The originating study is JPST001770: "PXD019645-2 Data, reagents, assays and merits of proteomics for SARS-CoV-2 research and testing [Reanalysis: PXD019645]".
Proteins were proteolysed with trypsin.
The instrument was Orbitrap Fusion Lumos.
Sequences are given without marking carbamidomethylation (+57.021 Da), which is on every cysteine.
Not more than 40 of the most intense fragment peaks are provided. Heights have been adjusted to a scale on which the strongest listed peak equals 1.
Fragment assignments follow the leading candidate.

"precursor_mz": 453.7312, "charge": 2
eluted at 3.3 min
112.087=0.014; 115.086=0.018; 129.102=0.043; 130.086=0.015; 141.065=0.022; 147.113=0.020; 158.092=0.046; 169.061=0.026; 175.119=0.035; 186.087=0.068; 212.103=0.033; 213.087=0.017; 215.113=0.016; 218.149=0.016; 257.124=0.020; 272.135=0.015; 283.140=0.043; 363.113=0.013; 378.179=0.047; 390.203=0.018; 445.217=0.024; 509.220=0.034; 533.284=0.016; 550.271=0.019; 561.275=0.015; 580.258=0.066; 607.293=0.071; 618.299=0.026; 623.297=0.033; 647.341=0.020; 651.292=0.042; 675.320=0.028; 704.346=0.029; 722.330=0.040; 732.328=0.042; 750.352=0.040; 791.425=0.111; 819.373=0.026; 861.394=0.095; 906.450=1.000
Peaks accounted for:
- y(1) +R, 175.119
- y(5), 550.271
- b(5), 561.275
- b(6) +N, 675.320
- y(1)-NH3, 158.092
- y(2)-NH3, 215.113
- b(5)-H2O++, 272.135
- a(5), 533.284
- precursor-NH3++, 445.217
- precursor, 906.450
- R-NH3 immonium, 112.087
Best candidate: KNNFGNGR, probability 90%
PTMs: none | Elemental formula: C37H59N15O12 | Precursor error: +1.2 ppm | Bond coverage: 4 of 7 | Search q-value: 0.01 | Neutral mass: 905.448 Da | Stretches of unproven order: K1-N3, F4-G5
Likely also present: ANAAAMCAK, 2+, precursor 454.21. Ions: y(1) 147.113, b(2) 186.087, y(2) 218.149, b(3) 257.124, y(3) 378.179, y(4) 509.220, y(5) 580.258, y(6) 651.292, y(7) 722.330